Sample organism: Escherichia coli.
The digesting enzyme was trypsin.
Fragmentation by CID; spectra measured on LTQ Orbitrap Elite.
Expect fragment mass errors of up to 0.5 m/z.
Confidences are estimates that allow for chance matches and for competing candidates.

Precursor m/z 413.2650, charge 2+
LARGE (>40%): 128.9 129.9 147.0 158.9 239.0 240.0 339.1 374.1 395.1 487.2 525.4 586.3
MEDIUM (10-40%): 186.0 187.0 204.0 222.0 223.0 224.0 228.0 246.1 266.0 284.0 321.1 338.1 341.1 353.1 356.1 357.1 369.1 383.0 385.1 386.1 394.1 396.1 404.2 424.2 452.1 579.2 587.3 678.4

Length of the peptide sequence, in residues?
Residue count: 7.

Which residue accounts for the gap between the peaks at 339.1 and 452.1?
The gap comes to 113.0. The residue that fits is leucine or isoleucine (L/I), residue mass 113.1.

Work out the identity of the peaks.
{"147.0": "y(1)", "228.0": "y(2)-H2O", "246.1": "y(2)", "321.1": "b(3)-H2O", "339.1": "b(3)", "356.1": "y(3)-H2O", "374.1": "y(3)", "404.2": "precursor-H2O^2", "424.2": "a(4)", "452.1": "b(4)", "487.2": "y(4)", "586.3": "y(5)", "587.3": "y(5)+i"}

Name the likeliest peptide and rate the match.
- (pyro)-QKVIQVK, 0.99

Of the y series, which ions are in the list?
y1, y2, y3, y4 and y5.

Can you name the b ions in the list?
b3 and b4.